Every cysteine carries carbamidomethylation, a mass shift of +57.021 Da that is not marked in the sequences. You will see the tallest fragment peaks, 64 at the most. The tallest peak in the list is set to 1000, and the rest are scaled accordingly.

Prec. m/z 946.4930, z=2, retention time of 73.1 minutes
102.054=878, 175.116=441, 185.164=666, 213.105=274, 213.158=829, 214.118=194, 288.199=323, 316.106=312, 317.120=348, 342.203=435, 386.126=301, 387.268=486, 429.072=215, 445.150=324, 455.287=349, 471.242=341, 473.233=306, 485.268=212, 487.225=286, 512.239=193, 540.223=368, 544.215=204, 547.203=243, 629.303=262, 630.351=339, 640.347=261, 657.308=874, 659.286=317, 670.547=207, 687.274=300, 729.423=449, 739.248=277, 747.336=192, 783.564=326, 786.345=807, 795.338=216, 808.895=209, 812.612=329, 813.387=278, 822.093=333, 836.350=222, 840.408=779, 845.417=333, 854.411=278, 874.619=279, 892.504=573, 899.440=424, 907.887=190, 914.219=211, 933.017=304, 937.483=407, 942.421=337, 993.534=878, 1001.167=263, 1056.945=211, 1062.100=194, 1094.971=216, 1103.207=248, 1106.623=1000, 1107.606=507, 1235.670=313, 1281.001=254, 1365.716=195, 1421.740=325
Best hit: LVEEGEEITYDNIVIR
Assignment confidence: very strong
Alternative assignments: none found
Modified residues: none
Calculated mass: 1890.9575 Da
Matched intensity: 48%
Cleavages seen: 11 of 15
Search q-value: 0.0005
Peak assignments: 102.054: imm E, 175.116: y1, 185.164: a2, 213.158: b2, 288.199: y2, 342.203: b3, 387.268: y3, 471.242: b4, 657.308: b6, 729.423: y6, 786.345: b7, 840.408: y14(2+), 892.504: y7, 899.440: b8, 937.483: prec-H2O(2+), 993.534: y8, 1106.623: y9, 1235.670: y10, 1421.740: y12

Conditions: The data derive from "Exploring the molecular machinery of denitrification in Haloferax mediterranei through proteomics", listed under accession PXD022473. Organism of origin: Haloferax mediterranei ATCC 33500. Recorded for this sample: strain: R-4 (ATCC 33500); material: membrane fraction (detergent micelles); genotype: wild type; treatment: anaerobic with 50 mM nitrate (denitrifying); time: 6 days anaerobic incubation; medium: 20% salt water with 0.5% yeast extract; extract: Triton X-100 solubilised membrane proteins; method: reversed-phase peptide LC, positive ESI QTOF, Auto MS/MS. The protease used was trypsin. Note that fragmentation was by CID.